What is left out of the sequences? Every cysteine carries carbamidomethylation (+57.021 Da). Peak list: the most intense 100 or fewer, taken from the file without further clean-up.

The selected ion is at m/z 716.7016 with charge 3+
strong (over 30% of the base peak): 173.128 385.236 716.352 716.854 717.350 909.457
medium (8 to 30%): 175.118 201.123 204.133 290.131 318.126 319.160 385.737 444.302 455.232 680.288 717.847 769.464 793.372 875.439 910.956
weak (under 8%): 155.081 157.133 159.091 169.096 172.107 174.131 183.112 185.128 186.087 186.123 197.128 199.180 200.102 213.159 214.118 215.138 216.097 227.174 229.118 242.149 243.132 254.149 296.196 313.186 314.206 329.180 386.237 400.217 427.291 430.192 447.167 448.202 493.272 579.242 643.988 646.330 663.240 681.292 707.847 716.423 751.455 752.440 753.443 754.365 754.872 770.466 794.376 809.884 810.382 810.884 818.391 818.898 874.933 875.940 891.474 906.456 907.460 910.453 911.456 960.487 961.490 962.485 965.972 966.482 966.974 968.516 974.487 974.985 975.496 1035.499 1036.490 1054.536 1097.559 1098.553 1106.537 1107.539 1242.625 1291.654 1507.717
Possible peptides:
- SLQALQTDGKAEIITMEDGK	0.99
Modified residues: none; Formula: C90H154N24O34S; Mass error: +2.3 ppm; Matched intensity: 29%; Protein match: Vacuolar protein-sorting-associated protein 25 (VPS25, A0A671YDV4); Position in protein: 186-205; Organism: Sparus aurata; Stretches of unproven order: S1-L2, T7-D8, G9-K10, G19-K20
Fragment matches: 204.133: y2 | 319.160: y3 | 448.202: y4 | 579.242: y5 | 680.288: y6 | 793.372: y7 | 906.456: y8 | 1035.499: y9 | 1106.537: y10 | 1291.654: y12 | 646.330: y12^2+ | 1507.717: y14 | 754.365: y14^2+ | 818.391: y15^2+ | 874.933: y16^2+ | 974.487: y18^2+ | 201.123: b2 | 329.180: b3 | 400.217: b4 | 1242.625: b12 | 186.123: y2-H2O | 430.192: y4-H2O | 809.884: y15-NH3^2+ | 965.972: y18-NH3^2+ | 183.112: b2-H2O | 173.128: a2 | 313.186: internal LQA | 174.131: a2 isotope | 681.292: y6 isotope | 754.872: y14^2+ isotope | 794.376: y7 isotope | 810.382: y15-NH3^2+ isotope | 810.884: y15-NH3^2+ 2nd isotope | 818.898: y15^2+ isotope | 875.439: y16^2+ isotope | 875.940: y16^2+ 2nd isotope | 907.460: y8 isotope | 966.482: y18-NH3^2+ isotope | 974.985: y18^2+ isotope | 1107.539: y10 isotope
Further peaks fit a co-eluting peptide: MWETDPLDRIR (2+), giving 175.118: y1 | 318.126: b2 | 444.302: y3 | 447.167: b3 | 663.240: b5 | 769.464: y6

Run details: Taxonomy: Sparus aurata. Sample details: material: skin mucus; treatment: hypoxia. Protein digestion was performed with trypsin. What were the spectra measured on? Q Exactive.